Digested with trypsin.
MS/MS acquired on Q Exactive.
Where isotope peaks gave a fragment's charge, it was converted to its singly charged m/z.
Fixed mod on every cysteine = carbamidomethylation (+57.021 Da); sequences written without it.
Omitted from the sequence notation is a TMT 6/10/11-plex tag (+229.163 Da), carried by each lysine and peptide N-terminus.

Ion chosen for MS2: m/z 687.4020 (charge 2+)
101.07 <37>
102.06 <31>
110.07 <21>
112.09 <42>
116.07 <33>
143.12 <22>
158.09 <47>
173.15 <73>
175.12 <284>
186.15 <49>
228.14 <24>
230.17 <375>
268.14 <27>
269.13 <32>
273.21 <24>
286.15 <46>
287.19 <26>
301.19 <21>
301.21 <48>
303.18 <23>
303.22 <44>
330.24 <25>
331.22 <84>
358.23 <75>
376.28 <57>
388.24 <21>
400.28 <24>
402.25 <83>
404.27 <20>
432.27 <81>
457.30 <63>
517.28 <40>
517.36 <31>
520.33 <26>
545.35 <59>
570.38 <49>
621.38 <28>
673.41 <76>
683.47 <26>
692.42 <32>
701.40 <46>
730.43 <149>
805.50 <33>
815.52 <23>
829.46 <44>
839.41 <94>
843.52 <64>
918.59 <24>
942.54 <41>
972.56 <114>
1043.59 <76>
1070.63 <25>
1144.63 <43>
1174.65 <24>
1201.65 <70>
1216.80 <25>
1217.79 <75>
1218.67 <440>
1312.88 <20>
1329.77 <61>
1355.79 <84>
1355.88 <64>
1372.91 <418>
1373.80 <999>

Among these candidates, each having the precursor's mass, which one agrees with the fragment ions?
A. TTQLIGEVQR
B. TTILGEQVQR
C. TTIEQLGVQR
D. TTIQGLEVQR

Answer: D
Matched b and y ion counts: 11 for A, 10 for B, 10 for C and 14 for D.

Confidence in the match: 99%
Peak assignments:
101.07 imm. Q
102.06 imm. E
112.09 imm. R-NH3
158.09 y1-NH3
175.12 y1
230.17 cleaved tag
286.15 y2-NH3
303.18 y2
303.22 a1
331.22 b1
402.25 y3
404.27 a2
432.27 b2
517.36 a3
545.35 b3
673.41 b4
701.40 y6
730.43 b5
815.52 a6
829.46 y7
843.52 b6
942.54 y8
972.56 b7
1043.59 y9
1373.80 parent